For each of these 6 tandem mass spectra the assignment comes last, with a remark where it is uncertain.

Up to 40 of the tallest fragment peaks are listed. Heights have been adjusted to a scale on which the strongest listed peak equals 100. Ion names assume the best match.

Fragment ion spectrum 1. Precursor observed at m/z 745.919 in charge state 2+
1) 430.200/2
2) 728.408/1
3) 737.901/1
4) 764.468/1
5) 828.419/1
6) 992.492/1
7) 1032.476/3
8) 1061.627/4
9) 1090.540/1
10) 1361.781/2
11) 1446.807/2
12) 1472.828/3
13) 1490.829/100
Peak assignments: b4 430.200; y6 764.468; b8 828.419; y9 1061.627; b10 1090.540; y12 1361.781; p 1490.829
Candidates, best first: {"EGSRPTVTYVLLR": "highly likely"}

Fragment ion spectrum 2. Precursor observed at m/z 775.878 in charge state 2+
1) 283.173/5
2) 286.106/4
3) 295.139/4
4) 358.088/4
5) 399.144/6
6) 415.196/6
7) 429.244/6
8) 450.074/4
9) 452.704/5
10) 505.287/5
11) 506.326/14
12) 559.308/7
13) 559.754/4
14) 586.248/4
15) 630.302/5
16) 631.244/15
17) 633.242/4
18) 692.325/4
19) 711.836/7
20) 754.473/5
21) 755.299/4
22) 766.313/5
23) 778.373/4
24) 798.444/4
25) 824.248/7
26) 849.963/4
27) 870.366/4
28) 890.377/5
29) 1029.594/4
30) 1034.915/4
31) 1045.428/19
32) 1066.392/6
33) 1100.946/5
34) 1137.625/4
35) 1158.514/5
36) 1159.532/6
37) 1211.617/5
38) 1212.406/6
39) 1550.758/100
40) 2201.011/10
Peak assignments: y4 506.326; b6 631.244; b9 1045.428; b10 1158.514; p 1550.758
Candidates, best first: {"M[Oxidation]DGT[Dehydrated]LDIWDLVFK": "less likely", "M[Oxidation]D[Dehydrated]GTLDIWDLVFK": "less likely", "M[Oxidation]DGTLD[Dehydrated]IWDLVFK": "less likely"}
The fragments leave the site open.

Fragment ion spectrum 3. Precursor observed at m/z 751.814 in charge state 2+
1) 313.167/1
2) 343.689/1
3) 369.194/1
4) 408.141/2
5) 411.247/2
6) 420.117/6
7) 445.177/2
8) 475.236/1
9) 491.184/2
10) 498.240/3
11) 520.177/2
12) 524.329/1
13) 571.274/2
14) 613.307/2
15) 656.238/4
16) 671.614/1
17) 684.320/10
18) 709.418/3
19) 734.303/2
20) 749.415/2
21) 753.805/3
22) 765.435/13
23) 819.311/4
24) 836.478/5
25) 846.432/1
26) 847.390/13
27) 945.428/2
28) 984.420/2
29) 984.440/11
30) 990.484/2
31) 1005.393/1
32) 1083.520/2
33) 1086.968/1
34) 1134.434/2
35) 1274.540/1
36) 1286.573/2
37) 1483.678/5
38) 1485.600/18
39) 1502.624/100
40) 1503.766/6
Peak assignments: y3 369.194; b4 420.117; y4 498.240; b6 656.238; y5 684.320; b7 819.311; y6 847.390; y7 984.440; b8 1005.393; y8 1083.520; b9 1134.434; p 1502.624
Candidates, best first: {"C[Carbamidomethyl]GSDVHYWEHGR": "almost certain"}

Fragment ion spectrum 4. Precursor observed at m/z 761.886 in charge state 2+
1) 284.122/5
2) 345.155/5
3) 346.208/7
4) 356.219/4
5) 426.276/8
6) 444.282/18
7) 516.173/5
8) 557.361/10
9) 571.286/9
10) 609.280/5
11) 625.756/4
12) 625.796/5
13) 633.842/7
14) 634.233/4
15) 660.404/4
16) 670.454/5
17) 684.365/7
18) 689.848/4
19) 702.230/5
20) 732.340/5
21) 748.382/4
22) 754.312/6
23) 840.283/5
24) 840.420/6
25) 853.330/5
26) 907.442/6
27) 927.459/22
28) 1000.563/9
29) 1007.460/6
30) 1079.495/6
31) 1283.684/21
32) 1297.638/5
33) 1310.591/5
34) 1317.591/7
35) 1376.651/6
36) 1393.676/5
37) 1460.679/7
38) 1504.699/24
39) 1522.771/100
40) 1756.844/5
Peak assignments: internal PGE 284.122; internal EIL 356.219; y4-18 426.276; y4 444.282; y5 557.361; y12-17^2 633.842; y6 670.454; b8 853.330; y9 1000.563; b10 1079.495; y12 1283.684; b13 1376.651; p 1522.771
Candidates, best first: {"QE[Dehydrated]PGENSEILPSLK": "about even"}

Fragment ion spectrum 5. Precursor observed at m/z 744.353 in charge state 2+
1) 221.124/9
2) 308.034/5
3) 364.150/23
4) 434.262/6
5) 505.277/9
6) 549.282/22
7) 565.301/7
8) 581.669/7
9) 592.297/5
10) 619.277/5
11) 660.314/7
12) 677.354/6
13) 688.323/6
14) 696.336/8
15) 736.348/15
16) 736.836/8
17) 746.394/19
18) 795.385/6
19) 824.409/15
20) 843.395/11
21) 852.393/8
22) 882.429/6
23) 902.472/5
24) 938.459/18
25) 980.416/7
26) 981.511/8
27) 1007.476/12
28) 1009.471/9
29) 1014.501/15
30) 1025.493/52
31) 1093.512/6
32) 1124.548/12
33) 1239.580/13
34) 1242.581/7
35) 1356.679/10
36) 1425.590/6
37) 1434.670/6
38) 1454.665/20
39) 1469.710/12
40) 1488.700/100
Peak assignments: a2 221.124; b3 364.150; y4 434.262; y5 549.282; y6-17 660.314; y6 677.354; y7 824.409; y8 938.459; y9-18 1007.476; y9 1025.493; y10 1124.548; y11 1239.580
Candidates, best first: {"TFDVSNFQN[Deamidated]SSIK": "almost certain"}

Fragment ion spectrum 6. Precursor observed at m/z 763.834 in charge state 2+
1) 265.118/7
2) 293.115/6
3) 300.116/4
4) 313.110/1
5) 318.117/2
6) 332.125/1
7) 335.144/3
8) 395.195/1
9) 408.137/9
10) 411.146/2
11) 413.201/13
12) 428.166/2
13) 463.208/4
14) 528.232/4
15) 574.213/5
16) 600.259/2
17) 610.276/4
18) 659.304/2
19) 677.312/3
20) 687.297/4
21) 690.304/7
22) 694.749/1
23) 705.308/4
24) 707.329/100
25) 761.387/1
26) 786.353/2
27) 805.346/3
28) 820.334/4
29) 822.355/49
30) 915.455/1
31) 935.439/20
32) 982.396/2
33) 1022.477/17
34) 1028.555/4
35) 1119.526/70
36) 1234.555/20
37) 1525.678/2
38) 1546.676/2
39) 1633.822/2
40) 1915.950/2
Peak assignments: a2 265.118; b2 293.115; b3 408.137; internal DPSI 413.201; y3 463.208; b5-18 574.213; y4 610.276; a6 677.312; b6-18 687.297; y5-17 690.304; b6 705.308; y5 707.329; b7 820.334; y6 822.355; y7 935.439; y8 1022.477; y9 1119.526; y10 1234.555
Candidates, best first: {"YEDPSIDPFQC[Carbamidomethyl]R": "almost certain"}

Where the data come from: Origin (species): Mus musculus. Digestion protease: trypsin. Instrument: timsTOF Pro. The software merged each recognised isotope cluster into one peak at charge 1.